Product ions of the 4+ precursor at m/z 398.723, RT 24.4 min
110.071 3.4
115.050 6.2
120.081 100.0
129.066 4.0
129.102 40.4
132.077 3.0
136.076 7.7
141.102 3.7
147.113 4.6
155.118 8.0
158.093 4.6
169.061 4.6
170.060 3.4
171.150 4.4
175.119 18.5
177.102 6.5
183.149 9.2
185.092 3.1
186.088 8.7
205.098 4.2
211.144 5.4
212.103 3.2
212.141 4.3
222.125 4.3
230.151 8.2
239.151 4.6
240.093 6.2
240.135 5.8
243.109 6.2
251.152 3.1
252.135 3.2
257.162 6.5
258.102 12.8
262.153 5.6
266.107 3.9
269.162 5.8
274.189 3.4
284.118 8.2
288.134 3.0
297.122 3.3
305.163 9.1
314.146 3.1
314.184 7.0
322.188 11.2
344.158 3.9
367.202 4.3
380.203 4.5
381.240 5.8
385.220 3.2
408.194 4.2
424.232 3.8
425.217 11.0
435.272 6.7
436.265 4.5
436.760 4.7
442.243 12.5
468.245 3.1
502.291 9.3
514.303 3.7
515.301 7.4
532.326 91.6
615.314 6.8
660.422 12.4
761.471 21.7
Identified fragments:
175.119	y1 +R
322.188	y2 +F
435.272	y3 +I
532.326	y4 +P
660.422	y5 +K
761.471	y6 +T
381.240	y6^2
502.291	y9^2 +GGQ
257.162	b2 +KQ
385.220	b3 +Q
442.243	b4 +G
424.232	b12^3
158.093	y1-NH3
305.163	y2-NH3
515.301	y4-NH3
436.265	y7-H2O^2
239.151	b2-H2O
240.135	b2-NH3
120.081	b2-H2O^2
425.217	b4-NH3
115.050	internal GG
177.102	internal GF-CO
183.149	internal PI-CO
186.088	internal QG
205.098	internal GF
211.144	internal PI
212.141	internal TK-H2O
230.151	internal TK
243.109	internal GGQ
314.146	internal QQG
344.158	internal GGQT
Sequence: KQQGFGGQTKPIFR (almost certain, 99%)
Elemental formula: C72H114N22O19
Precursor neutral mass: 1590.863 Da

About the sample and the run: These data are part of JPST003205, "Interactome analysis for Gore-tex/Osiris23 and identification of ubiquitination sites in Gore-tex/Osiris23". The sample analysed here came from Drosophila melanogaster. Proteins were proteolysed with trypsin.